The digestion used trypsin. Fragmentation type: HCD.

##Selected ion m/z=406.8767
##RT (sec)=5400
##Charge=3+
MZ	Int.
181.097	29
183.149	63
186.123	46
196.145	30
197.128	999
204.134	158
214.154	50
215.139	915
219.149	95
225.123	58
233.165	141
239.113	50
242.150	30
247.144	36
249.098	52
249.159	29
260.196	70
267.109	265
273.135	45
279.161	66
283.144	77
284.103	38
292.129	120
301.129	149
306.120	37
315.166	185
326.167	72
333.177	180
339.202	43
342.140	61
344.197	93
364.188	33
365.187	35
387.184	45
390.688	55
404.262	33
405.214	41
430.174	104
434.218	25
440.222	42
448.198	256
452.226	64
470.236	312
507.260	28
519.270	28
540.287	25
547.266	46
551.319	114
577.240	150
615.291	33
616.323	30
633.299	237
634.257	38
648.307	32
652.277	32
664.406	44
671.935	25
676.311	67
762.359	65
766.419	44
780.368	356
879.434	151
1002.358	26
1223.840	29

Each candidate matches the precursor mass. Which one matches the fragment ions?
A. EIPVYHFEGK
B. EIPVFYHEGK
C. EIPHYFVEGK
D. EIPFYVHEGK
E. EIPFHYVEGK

B, EIPVFYHEGK.

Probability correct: 99%
Annotation:
186.123,y2-H2O
197.128,int PV
204.134,y2
215.139,a2
219.149,int VF-CO
225.123,b2-H2O
239.113,int HE-CO
247.144,int VF
249.098,int HE-H2O
267.109,int HE
273.135,int YH-CO
301.129,int YH
315.166,y3-H2O
326.167,y8^3
333.177,y3
344.197,int PVF
390.688,y6^2
430.174,int YHE
440.222,y7^2
448.198,int FYH
452.226,y4-H2O
470.236,y4
507.260,int PVFY
547.266,int VFYH
577.240,int FYHE
615.291,y5-H2O
633.299,y5
762.359,y6-H2O
780.368,y6
879.434,y7